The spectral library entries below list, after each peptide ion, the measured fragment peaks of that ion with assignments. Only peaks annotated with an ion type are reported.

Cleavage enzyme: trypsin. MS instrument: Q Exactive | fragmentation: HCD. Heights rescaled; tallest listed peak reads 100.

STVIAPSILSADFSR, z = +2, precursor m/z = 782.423
```text
* (120.08 28) <immonium F>
* (141.10 9) <AP-CO internal>
* (157.13 5) <IA-CO internal>
* (169.10 12) <AP internal>
* (171.08 9) <b2-H2O>
* (175.12 13) <y1>
* (185.13 7) <IA internal>
* (185.16 11) <VI-CO internal>
* (189.09 6) <b2>
* (201.12 6) <TV internal>
* (213.16 11) <VI internal>
* (262.15 4) <y2>
* (270.14 58) <b3-H2O>
* (284.20 6) <VIA internal>
* (288.15 25) <b3>
* (298.18 5) <PSI internal>
* (373.24 5) <a4>
* (401.24 15) <b4>
* (409.22 12) <y3>
* (454.27 7) <b5-H2O>
* (472.28 5) <b5>
* (546.79 6) <y10(2+)>
* (682.32 9) <y6>
* (795.40 13) <y7>
* (995.52 5) <y9>
* (1092.57 100) <y10>
* (1163.61 31) <y11>
* (1276.68 11) <y12>
```
Conf.: confident

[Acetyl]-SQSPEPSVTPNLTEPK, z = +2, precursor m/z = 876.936
```text
* (129.10 11) <y1-H2O>
* (147.11 8) <y1>
* (181.10 8) <TP-H2O internal>
* (185.09 14) <SP internal>
* (199.11 19) <TP internal>
* (201.12 24) <VT internal>
* (227.10 42) <PE internal>
* (240.10 67) <b2-H2O>
* (244.17 33) <y2>
* (258.11 16) <b2>
* (314.13 15) <SPE internal>
* (317.14 11) <a3>
* (327.13 26) <b3-H2O>
* (345.14 33) <b3>
* (355.20 10) <y3-H2O>
* (385.21 12) <PSVT internal>
* (424.18 8) <b4-H2O>
* (555.27 9) <PNLTE internal>
* (591.82 36) <y11(2+)>
* (611.31 7) <PEPSVT internal>
* (798.43 48) <y7>
* (899.48 41) <y8>
* (998.55 10) <y9>
* (1085.58 11) <y10>
* (1165.60 9) <y11-NH3>
* (1182.63 100) <y11>
* (1408.73 38) <y13>
```
Conf.: confident

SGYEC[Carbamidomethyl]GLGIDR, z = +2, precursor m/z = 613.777
```text
* (86.10 8) <immonium L/I>
* (117.07 2) <a2>
* (133.04 4) <immonium C(cam)>
* (136.08 100) <immonium Y>
* (143.12 1) <GL-CO internal>
* (145.06 2) <b2>
* (171.11 1) <GL internal>
* (175.12 21) <y1>
* (193.10 5) <GY-CO internal>
* (221.09 2) <GY internal>
* (265.12 7) <YE-CO internal>
* (273.12 1) <y2-NH3>
* (290.08 2) <EC[Carbamidomethyl] internal>
* (290.11 3) <b3-H2O>
* (290.15 8) <y2>
* (293.11 9) <YE internal>
* (308.12 14) <b3>
* (403.23 1) <y3>
* (409.17 2) <a4>
* (419.16 2) <b4-H2O>
* (437.17 4) <b4>
* (453.14 2) <YEC[Carbamidomethyl] internal>
* (460.25 28) <y4>
* (573.33 7) <y5>
* (630.36 32) <y6>
* (790.39 40) <y7>
* (901.42 5) <y8-H2O>
* (919.43 24) <y8>
```
Conf.: confident

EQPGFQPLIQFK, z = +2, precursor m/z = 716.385
```text
* (101.07 13) <immonium Q>
* (102.06 26) <a1>
* (120.08 41) <immonium F>
* (127.09 7) <PG-CO internal>
* (129.10 21) <y1-H2O>
* (130.09 7) <y1-NH3>
* (147.11 17) <y1>
* (155.08 43) <PG internal>
* (183.15 7) <PL-CO internal>
* (199.18 8) <LI-CO internal>
* (211.14 8) <PL internal>
* (227.18 8) <LI internal>
* (240.10 54) <b2-H2O>
* (241.08 23) <b2-NH3>
* (242.15 6) <IQ internal>
* (258.11 36) <b2>
* (276.13 12) <FQ internal>
* (294.18 20) <y2>
* (302.15 27) <PGF internal>
* (394.17 7) <b4-H2O>
* (404.23 12) <y3-H2O>
* (405.21 13) <y3-NH3>
* (422.24 18) <y3>
* (430.21 62) <QPGF internal>
* (452.29 11) <QPLI internal>
* (535.32 13) <y4>
* (587.83 61) <y10(2+)>
* (599.36 6) <PLIQF internal>
* (640.35 8) <PGFQPL internal>
* (745.46 100) <y6>
* (856.49 22) <y7-NH3>
* (873.52 9) <y7>
* (1020.59 9) <y8>
* (1077.61 14) <y9>
* (1174.66 52) <y10>
```
Conf.: confident

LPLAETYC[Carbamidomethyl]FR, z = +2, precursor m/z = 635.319
```text
* (102.06 26) <immonium E>
* (120.08 79) <immonium F>
* (136.08 55) <immonium Y>
* (157.13 23) <LA-CO internal>
* (158.09 14) <y1-NH3>
* (175.12 47) <y1>
* (183.15 100) <a2>
* (185.13 15) <LA internal>
* (201.09 12) <AE internal>
* (211.14 63) <b2>
* (282.18 22) <PLA internal>
* (324.23 11) <b3>
* (578.77 21) <y9(2+)>
* (645.28 8) <y4>
* (746.33 27) <y5>
* (875.37 28) <y6>
* (946.41 65) <y7>
* (1059.49 33) <y8>
```
Conf.: confident

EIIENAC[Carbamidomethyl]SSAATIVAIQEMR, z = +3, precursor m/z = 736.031
```text
* (158.09 6) <y1-NH3>
* (171.11 9) <VA internal>
* (175.12 29) <y1>
* (215.14 43) <a2>
* (225.12 9) <b2-H2O>
* (242.15 20) <IQ internal>
* (243.13 28) <b2>
* (306.16 22) <y2>
* (313.19 11) <AIQ internal>
* (338.21 9) <b3-H2O>
* (356.22 6) <b3>
* (357.18 6) <IEN internal>
* (435.20 13) <y3>
* (563.26 33) <y4>
* (652.33 12) <b6-H2O>
* (670.34 10) <b6>
* (676.34 48) <y5>
* (747.38 83) <y6>
* (846.45 100) <y7>
* (959.53 18) <y8>
* (1060.58 20) <y9>
* (1113.60 6) <y10-H2O>
* (1131.62 10) <y10>
* (1229.54 12) <b12-H2O>
```
Conf.: confident